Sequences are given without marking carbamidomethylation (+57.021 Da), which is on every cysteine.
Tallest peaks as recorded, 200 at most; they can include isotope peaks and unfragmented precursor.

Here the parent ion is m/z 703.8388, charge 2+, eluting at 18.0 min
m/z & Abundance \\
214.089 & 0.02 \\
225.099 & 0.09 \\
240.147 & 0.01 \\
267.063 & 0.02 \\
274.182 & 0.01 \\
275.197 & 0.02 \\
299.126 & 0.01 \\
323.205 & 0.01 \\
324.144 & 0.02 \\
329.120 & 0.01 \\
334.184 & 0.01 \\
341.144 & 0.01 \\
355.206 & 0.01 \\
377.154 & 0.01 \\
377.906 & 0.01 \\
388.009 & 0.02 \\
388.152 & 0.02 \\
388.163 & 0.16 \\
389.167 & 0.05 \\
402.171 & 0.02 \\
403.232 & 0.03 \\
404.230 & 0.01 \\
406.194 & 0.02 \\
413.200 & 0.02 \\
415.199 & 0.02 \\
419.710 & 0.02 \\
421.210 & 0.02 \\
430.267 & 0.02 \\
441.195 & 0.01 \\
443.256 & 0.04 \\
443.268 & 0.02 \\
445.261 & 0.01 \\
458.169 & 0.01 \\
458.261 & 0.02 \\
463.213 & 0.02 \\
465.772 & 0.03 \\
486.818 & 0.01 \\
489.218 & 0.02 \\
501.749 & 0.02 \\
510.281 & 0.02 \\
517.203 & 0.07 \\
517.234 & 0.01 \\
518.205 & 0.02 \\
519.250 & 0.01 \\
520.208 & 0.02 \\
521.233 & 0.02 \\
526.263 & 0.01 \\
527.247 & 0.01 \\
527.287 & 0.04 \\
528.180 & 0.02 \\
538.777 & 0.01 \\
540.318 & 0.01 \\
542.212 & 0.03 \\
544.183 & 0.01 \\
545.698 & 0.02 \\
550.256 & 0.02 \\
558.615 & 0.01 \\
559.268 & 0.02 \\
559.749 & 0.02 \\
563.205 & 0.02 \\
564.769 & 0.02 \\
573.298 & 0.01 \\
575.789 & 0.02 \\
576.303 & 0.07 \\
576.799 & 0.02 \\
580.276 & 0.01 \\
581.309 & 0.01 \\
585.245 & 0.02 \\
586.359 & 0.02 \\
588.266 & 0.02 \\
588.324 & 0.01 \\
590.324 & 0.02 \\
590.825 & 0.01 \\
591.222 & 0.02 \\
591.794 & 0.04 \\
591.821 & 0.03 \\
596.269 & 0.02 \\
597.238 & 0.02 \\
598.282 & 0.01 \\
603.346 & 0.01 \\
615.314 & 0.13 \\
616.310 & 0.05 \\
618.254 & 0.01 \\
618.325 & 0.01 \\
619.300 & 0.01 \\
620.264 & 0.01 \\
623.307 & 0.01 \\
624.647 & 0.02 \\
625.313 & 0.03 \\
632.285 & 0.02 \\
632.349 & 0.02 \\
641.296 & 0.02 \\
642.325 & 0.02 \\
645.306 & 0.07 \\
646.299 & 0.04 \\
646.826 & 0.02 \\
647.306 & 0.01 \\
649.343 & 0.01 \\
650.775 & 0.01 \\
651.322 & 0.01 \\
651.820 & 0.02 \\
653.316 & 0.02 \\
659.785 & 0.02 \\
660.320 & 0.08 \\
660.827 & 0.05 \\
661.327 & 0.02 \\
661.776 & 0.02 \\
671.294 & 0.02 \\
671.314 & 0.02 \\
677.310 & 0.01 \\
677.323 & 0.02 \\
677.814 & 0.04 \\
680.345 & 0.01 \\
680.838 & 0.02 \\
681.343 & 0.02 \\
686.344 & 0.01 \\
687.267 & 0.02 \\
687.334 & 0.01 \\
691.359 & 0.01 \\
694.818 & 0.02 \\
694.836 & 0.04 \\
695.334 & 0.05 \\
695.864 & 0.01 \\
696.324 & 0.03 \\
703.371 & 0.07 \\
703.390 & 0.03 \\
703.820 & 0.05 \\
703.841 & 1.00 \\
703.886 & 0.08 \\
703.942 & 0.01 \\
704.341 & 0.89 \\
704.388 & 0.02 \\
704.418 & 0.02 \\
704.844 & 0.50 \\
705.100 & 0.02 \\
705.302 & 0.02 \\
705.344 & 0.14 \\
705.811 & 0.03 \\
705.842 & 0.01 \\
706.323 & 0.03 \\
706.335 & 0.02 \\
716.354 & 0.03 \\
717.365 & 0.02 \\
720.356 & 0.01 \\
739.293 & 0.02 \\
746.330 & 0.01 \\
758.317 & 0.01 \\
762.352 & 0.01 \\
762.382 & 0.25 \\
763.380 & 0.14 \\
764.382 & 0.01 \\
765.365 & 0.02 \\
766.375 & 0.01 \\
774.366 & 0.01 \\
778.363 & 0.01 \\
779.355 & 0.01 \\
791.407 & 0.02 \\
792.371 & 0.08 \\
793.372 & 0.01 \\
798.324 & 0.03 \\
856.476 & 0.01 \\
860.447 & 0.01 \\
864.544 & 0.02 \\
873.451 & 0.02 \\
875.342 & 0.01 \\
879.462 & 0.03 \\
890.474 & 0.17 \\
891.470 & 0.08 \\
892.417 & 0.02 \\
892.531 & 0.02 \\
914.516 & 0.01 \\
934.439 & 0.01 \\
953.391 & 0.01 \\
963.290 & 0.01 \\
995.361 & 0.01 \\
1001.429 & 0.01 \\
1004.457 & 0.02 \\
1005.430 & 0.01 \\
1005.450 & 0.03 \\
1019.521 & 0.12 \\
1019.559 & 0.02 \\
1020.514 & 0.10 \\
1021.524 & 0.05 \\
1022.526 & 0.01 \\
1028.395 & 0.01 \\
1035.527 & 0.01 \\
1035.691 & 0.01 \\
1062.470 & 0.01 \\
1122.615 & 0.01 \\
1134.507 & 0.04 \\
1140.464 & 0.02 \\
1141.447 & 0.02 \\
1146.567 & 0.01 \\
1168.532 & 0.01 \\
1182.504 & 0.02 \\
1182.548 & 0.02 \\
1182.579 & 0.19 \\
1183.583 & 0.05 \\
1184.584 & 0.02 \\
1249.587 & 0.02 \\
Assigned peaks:
m/z 403.232: y3 +EVR
m/z 615.314: y5 +PD
m/z 762.382: y6 +F
m/z 890.474: y7 +K
m/z 1019.521: y8 +E
m/z 1182.579: y9 +Y
m/z 591.794: y9(2+)
m/z 660.320: y10(2+) +H
m/z 225.099: b2 +SH
m/z 388.163: b3 +Y
m/z 517.203: b4 +E
m/z 645.306: b5 +K
m/z 792.371: b6 +F
m/z 1004.457: b8 +PD
m/z 598.282: y5-NH3
m/z 873.451: y7-NH3
m/z 501.749: y8-NH3(2+)
m/z 651.322: y10-H2O(2+)
m/z 651.820: y10-NH3(2+)
m/z 774.366: b6-H2O
m/z 694.836: p-H2O(2+)
m/z 695.334: p-NH3(2+)
m/z 703.841: p(2+)
m/z 421.210: YEK internal
m/z 389.167: b3+i
m/z 518.205: b4+i
m/z 660.827: y10(2+)+i
m/z 661.327: y10(2+)+2i
m/z 704.341: p(2+)+i
m/z 704.844: p(2+)+2i
m/z 705.344: p(2+)+3i
m/z 763.380: y6+i
m/z 764.382: y6+2i
m/z 793.372: b6+i
m/z 891.470: y7+i
m/z 1183.583: y9+i
m/z 1184.584: y9+2i
Proposed peptide: SHYEKFPDEVR (prob. 0.99)
PTMs: none
Monoisotopic mass: 1405.6626 Da
Error: +0.3 ppm
Bonds covered: 7 of 10
Source protein: Transportin-1 (XAT740_LOCUS18619, A0A814PIY8)
Residues: 77-87
Neutral mass: 1405.663 Da
Order not shown by the fragments: P7-D8, E9-R11

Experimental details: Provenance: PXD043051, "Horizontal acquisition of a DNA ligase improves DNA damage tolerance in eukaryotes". In terms of species, the sample is from Adineta vaga. The sample: material: whole animal soluble protein extract. Proteins were cut into peptides with trypsin. Instrument of acquisition: timsTOF Pro.